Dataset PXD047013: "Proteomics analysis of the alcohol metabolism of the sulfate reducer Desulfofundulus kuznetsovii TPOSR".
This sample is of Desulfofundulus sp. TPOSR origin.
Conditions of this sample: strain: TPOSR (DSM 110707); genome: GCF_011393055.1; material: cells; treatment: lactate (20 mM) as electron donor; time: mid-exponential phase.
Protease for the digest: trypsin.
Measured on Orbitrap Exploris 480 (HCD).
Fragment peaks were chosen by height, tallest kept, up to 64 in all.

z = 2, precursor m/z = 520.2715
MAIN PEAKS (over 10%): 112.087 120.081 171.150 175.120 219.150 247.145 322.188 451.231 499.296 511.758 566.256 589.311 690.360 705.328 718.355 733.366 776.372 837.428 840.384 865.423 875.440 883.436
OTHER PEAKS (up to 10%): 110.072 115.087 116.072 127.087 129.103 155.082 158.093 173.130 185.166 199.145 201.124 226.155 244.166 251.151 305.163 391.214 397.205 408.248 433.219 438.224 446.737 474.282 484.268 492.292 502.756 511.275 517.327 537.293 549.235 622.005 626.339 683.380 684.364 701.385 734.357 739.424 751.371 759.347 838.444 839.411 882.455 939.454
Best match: FVARDEFR, probability 0.99
Theoretical neutral mass: 1038.5247 Da; Explained intensity: 75%; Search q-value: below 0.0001; Observed mass: 1038.528 Da; Order taken from the database: A3-R4
What each peak is:
112.087 R-NH3 immonium
120.081 F immonium
158.093 y1-NH3
175.120 y1
219.150 a2
247.145 b2
305.163 y2-NH3
322.188 y2
397.205 y6^2
433.219 b7^2
438.224 y7-NH3^2
446.737 y7^2
451.231 y3
474.282 b4
511.758 prec-NH3^2
549.235 y4-NH3
566.256 y4
589.311 b5
690.360 a6
705.328 y5-NH3
718.355 b6
776.372 y6-NH3
837.428 a7
865.423 b7
875.440 y7-NH3